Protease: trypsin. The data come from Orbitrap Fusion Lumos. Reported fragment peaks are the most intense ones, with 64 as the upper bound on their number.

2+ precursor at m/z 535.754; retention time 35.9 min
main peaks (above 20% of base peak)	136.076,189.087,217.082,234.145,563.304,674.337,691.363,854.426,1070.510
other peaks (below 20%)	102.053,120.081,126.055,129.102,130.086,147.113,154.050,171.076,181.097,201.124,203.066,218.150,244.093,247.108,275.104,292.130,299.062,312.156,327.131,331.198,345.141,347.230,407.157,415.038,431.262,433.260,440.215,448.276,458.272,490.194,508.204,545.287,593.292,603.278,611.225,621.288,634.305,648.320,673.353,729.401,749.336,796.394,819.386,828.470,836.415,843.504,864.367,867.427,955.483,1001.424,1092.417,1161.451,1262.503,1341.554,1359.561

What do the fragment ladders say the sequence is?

Precursor m/z = 535.754, charge = 2+, neutral mass = 1069.493 Da.

Reading the y ions from the C-terminus, with water plus a proton (19.018) as the start:
y1 147.113: +128.095 = K
y2 234.145: +87.032 = S
y3 347.230: +113.085 = L/I
y4 448.276: +101.046 = T
y5 563.304: +115.028 = D
y6 691.363: +128.059 = Q
y7 854.426: +163.063 = Y
What is left from the last y ion to MH+: 216.07 = a mass that would fit D + T, or E + S

b fragments, read from the N-terminus, starting with one proton (1.007):
b2 217.082: +216.075 = a mass that would fit D + T, or E + S
b4 508.204: +291.122 = a mass that would fit Q + Y

The steps fix <gap 216.075>YQDTLSK, where a mass stands for residues that they leave open. Any L could be I.

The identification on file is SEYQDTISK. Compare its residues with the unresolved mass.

Gap 216.075 -> SE (216.075)
Calculated mass 1069.493 Da; observed 1069.493 Da.

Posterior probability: 99%
Marked peaks:
147.113: y1
234.145: y2
347.230: y3
448.276: y4
563.304: y5
691.363: y6
854.426: y7
217.082: b2
508.204: b4
129.102: y1-H2O
130.086: y1-NH3
673.353: y6-H2O
674.337: y6-NH3
836.415: y7-H2O
490.194: b4-H2O
189.087: a2
201.124: int IS
244.093: int QD
292.130: int YQ
327.131: int QDT-H2O
345.141: int QDT
407.157: int YQD
136.076: Y immonium